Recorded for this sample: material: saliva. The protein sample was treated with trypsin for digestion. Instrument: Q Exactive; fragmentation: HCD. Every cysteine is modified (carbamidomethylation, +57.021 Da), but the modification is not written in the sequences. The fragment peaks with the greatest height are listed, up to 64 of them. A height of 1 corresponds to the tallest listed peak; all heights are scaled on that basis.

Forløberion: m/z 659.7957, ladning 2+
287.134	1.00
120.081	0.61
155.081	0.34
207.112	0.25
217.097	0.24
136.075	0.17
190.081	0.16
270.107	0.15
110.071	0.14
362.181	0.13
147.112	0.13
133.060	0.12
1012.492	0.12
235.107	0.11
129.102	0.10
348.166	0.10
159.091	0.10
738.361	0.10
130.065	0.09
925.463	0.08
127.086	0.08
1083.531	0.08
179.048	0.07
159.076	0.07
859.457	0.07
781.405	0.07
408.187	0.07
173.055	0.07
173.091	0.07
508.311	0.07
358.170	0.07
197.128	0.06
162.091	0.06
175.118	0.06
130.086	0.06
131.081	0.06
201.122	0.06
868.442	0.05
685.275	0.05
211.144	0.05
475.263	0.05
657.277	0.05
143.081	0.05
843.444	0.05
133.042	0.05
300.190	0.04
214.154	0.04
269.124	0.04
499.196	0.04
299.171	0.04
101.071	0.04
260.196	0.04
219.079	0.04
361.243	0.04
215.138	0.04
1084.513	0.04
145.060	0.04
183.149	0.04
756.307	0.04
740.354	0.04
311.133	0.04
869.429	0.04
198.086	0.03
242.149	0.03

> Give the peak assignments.
133.060 → y1 +N
190.081 → y2 +G
287.134 → y3 +P
358.170 → y4 +A
242.149 → b2 +QL
299.171 → b3 +G
173.055 → y2-NH3
269.124 → y3-H2O
270.107 → y3-NH3
499.196 → b5-NH3
685.275 → b6-NH3
756.307 → b7-NH3
101.071 → a1
214.154 → a2
133.042 → immonium C(cam)
159.091 → immonium W

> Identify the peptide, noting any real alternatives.
QLGCGWATSAPGN (99%)

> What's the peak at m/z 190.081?
m/z 190.081, ion y2, the last 2 residues (GN), charge 1+.

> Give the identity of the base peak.
Assignment for m/z 287.134: y3, i.e. the last 3 residues (PGN), charge 1+.